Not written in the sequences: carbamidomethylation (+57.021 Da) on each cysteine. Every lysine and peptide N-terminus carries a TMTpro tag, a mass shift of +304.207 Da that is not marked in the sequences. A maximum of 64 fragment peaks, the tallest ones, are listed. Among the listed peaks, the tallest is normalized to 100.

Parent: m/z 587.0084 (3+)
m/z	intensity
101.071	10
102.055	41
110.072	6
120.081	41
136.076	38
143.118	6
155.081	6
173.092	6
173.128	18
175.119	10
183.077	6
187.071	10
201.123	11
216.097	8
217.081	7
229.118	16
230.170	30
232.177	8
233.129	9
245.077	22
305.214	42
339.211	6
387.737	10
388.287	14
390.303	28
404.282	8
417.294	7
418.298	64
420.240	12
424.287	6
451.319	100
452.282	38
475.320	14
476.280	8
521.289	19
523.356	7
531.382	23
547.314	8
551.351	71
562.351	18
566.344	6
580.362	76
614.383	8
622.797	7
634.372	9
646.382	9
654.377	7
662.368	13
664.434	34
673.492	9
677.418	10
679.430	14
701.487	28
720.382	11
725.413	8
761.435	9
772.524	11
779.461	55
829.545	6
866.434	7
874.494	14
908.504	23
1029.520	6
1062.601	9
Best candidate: FVIDEATVEK (prob. 0.99)
Modified residues: only the fixed ones
Chemical formula: C68[13C]14H133N13[15N]4O24
Share of listed intensity explained: 55%
Backbone bonds with an ion: 8 of 9
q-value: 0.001
Precursor neutral mass: 1758.003 Da
Residues whose order the peaks leave open: A6-T7
Explained peaks: 451.319: y1 | 580.362: y2 | 679.430: y3 | 654.377: y9++ | 452.282: b1 | 551.351: b2 | 664.434: b3 | 779.461: b4 | 908.504: b5 | 562.351: y2-H2O | 424.287: a1 | 523.356: a2 | 155.081: int(AT-H2O) | 173.092: int(AT) | 173.128: int(TV-CO) | 201.123: int(TV) | 217.081: int(DE-CO) | 229.118: int(ID) | 245.077: int(DE) | 102.055: immonium E | 120.081: immonium F | 305.214: intact tag

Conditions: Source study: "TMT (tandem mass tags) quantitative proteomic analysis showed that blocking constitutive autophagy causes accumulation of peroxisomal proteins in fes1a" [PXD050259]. Taxonomy: Arabidopsis thaliana. Sample conditions: material: seedlings; medium: MS solid medium. Enzymatic digestion was performed using trypsin. Instrument: Q Exactive HF; fragmentation: HCD.